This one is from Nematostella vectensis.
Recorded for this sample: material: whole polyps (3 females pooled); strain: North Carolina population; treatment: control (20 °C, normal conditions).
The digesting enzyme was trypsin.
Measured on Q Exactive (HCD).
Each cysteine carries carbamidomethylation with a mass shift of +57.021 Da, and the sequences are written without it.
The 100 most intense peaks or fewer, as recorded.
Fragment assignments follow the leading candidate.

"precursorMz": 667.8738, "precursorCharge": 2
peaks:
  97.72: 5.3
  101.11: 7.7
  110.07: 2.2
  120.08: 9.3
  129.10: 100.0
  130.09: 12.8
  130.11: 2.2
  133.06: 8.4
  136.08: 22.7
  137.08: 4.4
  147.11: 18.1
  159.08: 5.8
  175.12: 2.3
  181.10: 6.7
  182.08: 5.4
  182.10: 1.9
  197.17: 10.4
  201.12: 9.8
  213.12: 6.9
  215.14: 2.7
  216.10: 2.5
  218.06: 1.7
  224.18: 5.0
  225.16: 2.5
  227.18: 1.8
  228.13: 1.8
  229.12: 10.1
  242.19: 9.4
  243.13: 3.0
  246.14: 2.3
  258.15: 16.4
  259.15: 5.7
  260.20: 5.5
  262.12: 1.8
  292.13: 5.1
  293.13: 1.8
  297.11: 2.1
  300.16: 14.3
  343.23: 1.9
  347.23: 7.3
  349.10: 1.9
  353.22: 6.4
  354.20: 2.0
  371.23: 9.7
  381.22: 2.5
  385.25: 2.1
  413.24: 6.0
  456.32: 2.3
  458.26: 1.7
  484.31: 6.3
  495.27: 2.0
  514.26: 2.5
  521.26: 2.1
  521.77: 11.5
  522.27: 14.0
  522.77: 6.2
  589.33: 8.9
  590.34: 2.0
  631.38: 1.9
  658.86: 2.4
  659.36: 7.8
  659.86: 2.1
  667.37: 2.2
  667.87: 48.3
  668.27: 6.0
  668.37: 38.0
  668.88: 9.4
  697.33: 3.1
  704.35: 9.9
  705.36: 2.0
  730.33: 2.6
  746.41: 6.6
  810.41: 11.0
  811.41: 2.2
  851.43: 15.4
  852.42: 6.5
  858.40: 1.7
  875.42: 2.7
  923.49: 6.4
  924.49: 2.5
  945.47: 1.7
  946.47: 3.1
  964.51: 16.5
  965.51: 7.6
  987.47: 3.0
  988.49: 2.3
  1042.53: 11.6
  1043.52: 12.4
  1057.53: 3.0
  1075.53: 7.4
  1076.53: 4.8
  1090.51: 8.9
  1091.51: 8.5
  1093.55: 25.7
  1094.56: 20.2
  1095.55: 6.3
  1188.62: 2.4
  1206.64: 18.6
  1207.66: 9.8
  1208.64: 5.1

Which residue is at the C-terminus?
Lysine, K.

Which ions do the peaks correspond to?
ion	m/z
y(1) +K	147.11
y(2) +I	260.20
y(3) +S	347.23
y(5) +NQ	589.33
y(6) +D	704.35
y(7) +F	851.43
y(8) +L	964.51
y(9) +E	1093.55
y(10) +L	1206.64
b(2) +KL	242.19
b(3) +E	371.23
b(4) +L	484.31
b(5) +F	631.38
b(6) +D	746.41
b(8) +NQ	988.49
b(9) +S	1075.53
b(10) +I	1188.62
y(1)-H2O	129.10
y(1)-NH3	130.09
y(4)-NH3	458.26
b(2)-H2O	224.18
b(2)-NH3	225.16
b(3)-H2O	353.22
b(3)-NH3	354.20
b(9)-H2O	1057.53
a(1)	101.11
a(3)	343.23
a(4)	456.32
p-H2O^2	658.86
p-NH3^2	659.36
p^2	667.87
imm. F	120.08
y(1)-H2O isotope	130.11
y(5) isotope	590.34
p-NH3^2 isotope	659.86
p^2 isotope	668.37
p^2 2nd isotope	668.88
y(6) isotope	705.36
y(8) isotope	965.51
b(9) isotope	1076.53
y(9) isotope	1094.56

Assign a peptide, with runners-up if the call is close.
- KLELFDNQSIK	near certain

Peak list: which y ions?
y1, y2, y3, y5, y6, y7, y8, y9 and y10.

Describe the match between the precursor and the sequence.
By calculation the m/z is 667.8694, which means an error of +6.6 ppm.

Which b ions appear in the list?
b2, b3, b4, b5, b6, b8, b9 and b10.

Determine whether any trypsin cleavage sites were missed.
Missed after K1; count 1.